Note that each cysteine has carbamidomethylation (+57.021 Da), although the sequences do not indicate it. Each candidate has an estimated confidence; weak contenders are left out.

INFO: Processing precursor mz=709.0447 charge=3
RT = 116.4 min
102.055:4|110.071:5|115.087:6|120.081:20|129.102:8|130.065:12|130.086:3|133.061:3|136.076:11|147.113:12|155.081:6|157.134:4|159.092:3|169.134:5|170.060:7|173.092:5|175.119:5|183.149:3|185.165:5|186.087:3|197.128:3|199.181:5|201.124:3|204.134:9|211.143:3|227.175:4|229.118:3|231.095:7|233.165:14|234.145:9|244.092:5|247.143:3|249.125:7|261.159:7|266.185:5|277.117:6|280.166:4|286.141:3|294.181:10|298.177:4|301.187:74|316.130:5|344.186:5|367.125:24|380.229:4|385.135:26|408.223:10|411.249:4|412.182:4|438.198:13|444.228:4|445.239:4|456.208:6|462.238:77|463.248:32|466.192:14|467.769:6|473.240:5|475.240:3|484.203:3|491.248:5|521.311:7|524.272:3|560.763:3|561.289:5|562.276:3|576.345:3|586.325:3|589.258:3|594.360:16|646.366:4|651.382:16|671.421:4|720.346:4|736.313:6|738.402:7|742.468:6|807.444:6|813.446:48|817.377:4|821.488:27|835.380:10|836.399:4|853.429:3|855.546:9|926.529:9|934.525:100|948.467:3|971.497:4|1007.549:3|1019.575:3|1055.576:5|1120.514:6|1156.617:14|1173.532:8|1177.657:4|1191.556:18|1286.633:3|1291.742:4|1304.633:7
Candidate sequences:
1. FESSGVEVLDGAIIGGPPVPGK | 75%
2. FEGSSVEVLDGAIIGGPPVPGK | 15%
Observed mass: 2124.112 Da
Matched peaks for the leading candidate: y1 = 147.113, y2 = 204.134, y3 = 301.187, y6 = 594.360, y7 = 651.382, y9 = 821.488, y9++ = 411.249, y13 = 1177.657, b2 = 277.117, b7 = 736.313, b8 = 835.380, b9 = 948.467, b11 = 1120.514, b12 = 1191.556, b13 = 1304.633, y1-H2O = 129.102, y1-NH3 = 130.086, b6-H2O = 589.258, b8-H2O = 817.377, b12-H2O = 1173.532, b13-H2O = 1286.633, a2 = 249.125, int(DGA) = 244.092, int(GVE) = 286.141, int(PPV) = 294.181, imm. E = 102.055, imm. F = 120.081

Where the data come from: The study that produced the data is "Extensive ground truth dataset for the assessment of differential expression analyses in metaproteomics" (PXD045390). Digestion: trypsin. Spectra were acquired by HCD fragmentation; the instrument was Orbitrap Exploris 480.